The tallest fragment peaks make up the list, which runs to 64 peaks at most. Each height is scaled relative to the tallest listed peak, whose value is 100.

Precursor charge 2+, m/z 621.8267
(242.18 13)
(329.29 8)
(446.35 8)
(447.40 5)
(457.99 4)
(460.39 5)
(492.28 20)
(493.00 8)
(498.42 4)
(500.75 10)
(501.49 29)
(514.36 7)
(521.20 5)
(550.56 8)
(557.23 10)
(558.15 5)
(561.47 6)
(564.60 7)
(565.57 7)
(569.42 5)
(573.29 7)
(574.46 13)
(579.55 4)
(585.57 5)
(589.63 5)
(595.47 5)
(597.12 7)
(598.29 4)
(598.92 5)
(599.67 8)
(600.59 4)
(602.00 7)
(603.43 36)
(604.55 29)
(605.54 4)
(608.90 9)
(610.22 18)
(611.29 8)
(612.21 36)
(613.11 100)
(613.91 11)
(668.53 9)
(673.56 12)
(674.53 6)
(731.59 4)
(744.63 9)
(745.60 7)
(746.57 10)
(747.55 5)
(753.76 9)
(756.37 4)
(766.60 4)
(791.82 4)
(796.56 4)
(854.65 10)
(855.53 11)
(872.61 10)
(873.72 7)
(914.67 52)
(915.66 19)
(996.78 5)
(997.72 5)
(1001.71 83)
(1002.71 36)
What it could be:
- LQSPANATAVDR [0.99]
Elemental formula: C51H87N17O19; Bonds covered: 7 of 11; Observed mass: 1241.639 Da
Fragment assignments: 242.18 [b2] | 329.29 [b3] | 457.99 [y9^2+] | 460.39 [y4] | 501.49 [y10^2+] | 561.47 [y5] | 565.57 [y11^2+] | 613.11 [prec-18^2+] | 746.57 [y7] | 747.55 [y7 iso1] | 766.60 [b8-17] | 854.65 [b9] | 914.67 [y9] | 915.66 [y9 iso1] | 1001.71 [y10] | 1002.71 [y10 iso1]

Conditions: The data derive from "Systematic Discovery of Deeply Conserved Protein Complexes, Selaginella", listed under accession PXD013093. The analysed material came from Selaginella moellendorffii. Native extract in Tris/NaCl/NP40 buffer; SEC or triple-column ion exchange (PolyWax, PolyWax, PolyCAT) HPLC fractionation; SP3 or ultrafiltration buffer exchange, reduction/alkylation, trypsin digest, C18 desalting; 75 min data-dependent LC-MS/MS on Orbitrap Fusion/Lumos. The sample: run type: fraction series; material: green tissue; extract: native protein extract, size exclusion chromatography; fraction: SEC fraction 04. Digestion: trypsin. Instrument = Orbitrap Fusion Lumos. Low-resolution MS/MS; allow 0.5 m/z on fragment masses.